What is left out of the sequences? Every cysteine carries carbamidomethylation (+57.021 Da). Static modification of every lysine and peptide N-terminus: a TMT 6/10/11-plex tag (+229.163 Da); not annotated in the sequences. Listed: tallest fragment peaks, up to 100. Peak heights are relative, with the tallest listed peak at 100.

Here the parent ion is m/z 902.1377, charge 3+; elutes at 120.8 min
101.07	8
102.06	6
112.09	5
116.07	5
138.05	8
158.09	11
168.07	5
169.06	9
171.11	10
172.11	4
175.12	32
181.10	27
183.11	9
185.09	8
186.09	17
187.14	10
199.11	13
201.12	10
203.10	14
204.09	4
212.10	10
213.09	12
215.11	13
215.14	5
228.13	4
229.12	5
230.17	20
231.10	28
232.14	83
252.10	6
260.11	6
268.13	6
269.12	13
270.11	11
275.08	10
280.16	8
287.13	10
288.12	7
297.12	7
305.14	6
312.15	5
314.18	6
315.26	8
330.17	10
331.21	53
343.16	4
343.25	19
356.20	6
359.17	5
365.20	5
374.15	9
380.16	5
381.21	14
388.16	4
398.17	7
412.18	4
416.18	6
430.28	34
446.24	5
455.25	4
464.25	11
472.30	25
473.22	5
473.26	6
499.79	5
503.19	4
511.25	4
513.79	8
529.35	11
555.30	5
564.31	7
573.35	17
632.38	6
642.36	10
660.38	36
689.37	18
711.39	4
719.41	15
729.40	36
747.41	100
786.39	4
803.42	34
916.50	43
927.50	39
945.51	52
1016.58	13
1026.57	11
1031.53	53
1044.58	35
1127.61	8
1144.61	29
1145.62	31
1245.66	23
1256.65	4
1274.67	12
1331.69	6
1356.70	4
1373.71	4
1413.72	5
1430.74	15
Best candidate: IETSSPTVTEGQTLDLNCVVVGR
Match confidence: 99%
Theoretical neutral mass: 2703.3952 Da
Precursor error: -1.5 ppm
Intensity explained: 88%
Bonds covered: 21 of 22
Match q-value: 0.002
Residues whose order the peaks leave open: P6-T7
Peaks accounted for: 101.07 -> immonium Q | 102.06 -> immonium E | 112.09 -> immonium R-17 | 158.09 -> y1-17 | 171.11 -> internal-PT-28 | 175.12 -> y1 | 181.10 -> internal-PT-18 | 183.11 -> internal-TV-18 | 185.09 -> internal-SP | 186.09 -> internal-GQ | 187.14 -> internal-TL-28 | 199.11 -> internal-PT | 201.12 -> internal-TV | 203.10 -> internal-ET-28 | 213.09 -> internal-ET-18 | 215.11 -> y2-17 | 215.14 -> internal-TL | 228.13 -> internal-LN | 229.12 -> internal-LD | 230.17 -> cleaved tag | 231.10 -> internal-ET | 232.14 -> y2 | 260.11 -> internal-CV | 269.12 -> internal-GQT-18 | 270.11 -> internal-TEG-18 | 275.08 -> internal-NC | 287.13 -> internal-GQT | 288.12 -> internal-TEG | 312.15 -> internal-VTE-18 | 314.18 -> y3-17 | 315.26 -> a1 | 330.17 -> internal-VTE | 331.21 -> y3 | 343.16 -> internal-DLN | 343.25 -> b1 | 359.17 -> internal-CVV | 374.15 -> internal-NCV | 388.16 -> internal-LNC | 416.18 -> internal-TEGQ | 430.28 -> y4 | 472.30 -> b2 | 473.22 -> internal-NCVV | 503.19 -> internal-DLNC | 529.35 -> y5 | 573.35 -> b3 | 632.38 -> a4 | 642.36 -> b4-18 | 660.38 -> b4 | 689.37 -> y6 | 719.41 -> a5 | 729.40 -> b5-18 | 747.41 -> b5 | 786.39 -> y7-17 | 803.42 -> y7 | 916.50 -> y8 | 927.50 -> b7-18 | 945.51 -> b7 | 1016.58 -> a8 | 1026.57 -> b8-18 | 1031.53 -> y9 | 1044.58 -> b8 | 1127.61 -> b9-18 | 1144.61 -> y10 | 1145.62 -> b9 | 1245.66 -> y11 | 1256.65 -> b10-18 | 1274.67 -> b10 | 1331.69 -> b11 | 1356.70 -> y12-17 | 1373.71 -> y12 | 1413.72 -> y13-17 | 1430.74 -> y13

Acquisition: Organism of origin: Mus musculus. Sample conditions: material: primary lung fibroblasts; tmt channels: control, hypoosmotic, hyperosmotic, low temperature, high temperature (duplicates) mixed in one run. The sample was digested using trypsin. Instrument and fragmentation method: Q Exactive, HCD.